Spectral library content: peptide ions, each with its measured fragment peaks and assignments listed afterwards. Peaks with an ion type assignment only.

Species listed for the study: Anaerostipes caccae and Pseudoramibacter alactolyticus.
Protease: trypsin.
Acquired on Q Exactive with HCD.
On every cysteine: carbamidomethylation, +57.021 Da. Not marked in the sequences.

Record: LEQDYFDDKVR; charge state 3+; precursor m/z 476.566
101.071 10 imm Q
102.055 12 imm E
120.081 100 imm F
136.076 52 imm Y
158.093 4 y(1)-NH3+
175.119 30 y(1)+
215.139 38 a(2)+
216.099 4 internal-QD-CO
243.131 11 b(2)+
244.092 6 internal-QD
259.158 4 y(4)++
274.187 7 y(2)+
390.205 6 y(6)++
402.280 21 y(3)+
471.737 4 y(7)++
472.237 4 y(7)++ isotope
517.310 22 y(4)+
529.252 4 y(8)++
584.274 10 y(9)-H2O++
584.767 20 y(9)-NH3++
632.336 38 y(5)+
649.286 5 b(5)+
779.404 41 y(6)+
942.476 18 y(7)+
1057.495 14 y(8)+
Assignment confidence: high